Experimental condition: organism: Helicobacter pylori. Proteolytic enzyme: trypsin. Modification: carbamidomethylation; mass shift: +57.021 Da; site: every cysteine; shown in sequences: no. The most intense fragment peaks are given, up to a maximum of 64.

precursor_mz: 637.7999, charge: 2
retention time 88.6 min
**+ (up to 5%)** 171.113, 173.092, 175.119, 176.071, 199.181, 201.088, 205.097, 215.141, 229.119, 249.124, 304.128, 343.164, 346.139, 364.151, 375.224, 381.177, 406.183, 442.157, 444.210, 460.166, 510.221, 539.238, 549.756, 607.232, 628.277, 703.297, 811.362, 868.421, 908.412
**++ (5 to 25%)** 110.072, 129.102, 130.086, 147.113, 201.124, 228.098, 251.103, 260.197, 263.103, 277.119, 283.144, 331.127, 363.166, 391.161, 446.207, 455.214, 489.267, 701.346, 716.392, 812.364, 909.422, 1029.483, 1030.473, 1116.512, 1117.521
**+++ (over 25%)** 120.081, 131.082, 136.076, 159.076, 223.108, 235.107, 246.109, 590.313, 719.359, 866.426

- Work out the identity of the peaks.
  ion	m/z
y1	147.113
y2	260.197
y3	375.224
y4	489.267
y5	590.313
y6	719.359
y7	866.426
y8	1029.483
y9	1116.512
b2	159.076
b3	246.109
y1-H2O	129.102
y1-NH3	130.086
y6-H2O	701.346
y9-H2O++	549.756
b3-H2O	228.098
b4-H2O	391.161
a2	131.082
internal DL-CO	201.124
internal SY-CO	223.108
internal DL	229.119
internal FE-CO	249.124
internal SY	251.103
internal FE	277.119
internal TND	331.127
internal NDL	343.164
internal TNDL	444.210
internal ETND	460.166
F immonium	120.081
Y immonium	136.076
y9 isotope	1117.521

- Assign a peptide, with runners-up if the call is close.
  SASYFETNDLK (99%)

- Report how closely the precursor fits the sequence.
  Error in ppm: +2.0 (calculated m/z 637.7986).

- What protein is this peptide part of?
  Phosphoribosylamine--glycine ligase (purD, O25817, Helicobacter pylori), residues 121 to 131.

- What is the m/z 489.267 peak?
  m/z 489.267 is labelled y4, which refers to the last 4 residues (NDLK), charge 1+.